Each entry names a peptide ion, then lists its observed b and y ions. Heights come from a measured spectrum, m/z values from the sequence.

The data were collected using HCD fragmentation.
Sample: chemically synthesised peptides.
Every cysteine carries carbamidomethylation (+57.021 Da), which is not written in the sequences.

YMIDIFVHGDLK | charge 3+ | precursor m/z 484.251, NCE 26
147.11	21	y1
260.20	36	y2
295.11	32	b2
408.22	11	y7++
432.25	15	y4
464.77	23	y8++
522.28	44	y9++
569.30	26	y5
578.82	100	y10++
644.34	41	y11++
668.37	25	y6
815.44	40	y7
928.53	15	y8
1043.55	19	y9

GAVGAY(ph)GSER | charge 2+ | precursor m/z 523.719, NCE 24
129.07	3	b2
175.12	1	y1
228.13	21	b3
285.16	6	b4
356.19	6	b5
381.64	3	y6++
391.19	1	y3
410.16	38	y7++
448.22	10	y4
459.69	89	y8++
495.21	3	y9++
599.22	4	b6
691.24	22	y5
762.28	17	y6
819.30	100	y7
918.37	5	y8

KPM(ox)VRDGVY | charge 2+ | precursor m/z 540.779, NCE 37
182.08	45	y1
226.15	13	b2
372.20	24	b6++
400.71	5	b7++
450.24	8	b8++
476.73	58	y8++
609.30	11	y5
708.37	42	y6
743.39	11	b6
800.41	3	b7
855.40	34	y7
899.48	5	b8
952.46	100	y8

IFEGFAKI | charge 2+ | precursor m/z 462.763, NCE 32
132.10	14	y1
260.20	72	y2
261.16	42	b2
331.23	36	y3
390.20	2	b3
397.22	2	b7++
406.22	2	y7++
447.22	2	b4
478.30	11	y4
535.32	57	y5
594.29	1	b5
664.37	100	y6
793.42	6	b7
811.43	95	y7

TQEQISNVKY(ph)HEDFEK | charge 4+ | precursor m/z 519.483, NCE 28
147.11	25	y1
230.11	65	b2
359.16	9	b3
402.68	2	y6++
423.22	17	y3
425.52	2	y9+++
487.21	15	b4
492.54	27	y11+++
513.23	3	b12+++
530.24	23	y12+++
538.25	12	y4
588.24	26	y8++
600.30	5	b5
615.94	17	y14+++
637.78	15	y9++
667.29	14	y5
694.80	28	y10++
738.31	100	y11++
794.86	60	y12++
804.35	7	y6
1047.38	8	y7
1274.55	2	y9

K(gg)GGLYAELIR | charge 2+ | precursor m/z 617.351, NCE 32
175.12	19	y1
288.20	11	y2
300.17	14	b2
357.19	10	b3
401.29	16	y3
470.27	15	b4
530.33	18	y4
601.37	40	y5
633.34	6	b5
704.37	4	b6
764.43	71	y6
833.42	4	b7
877.51	22	y7
934.54	69	y8
946.50	3	b8
991.56	100	y9
1059.58	1	b9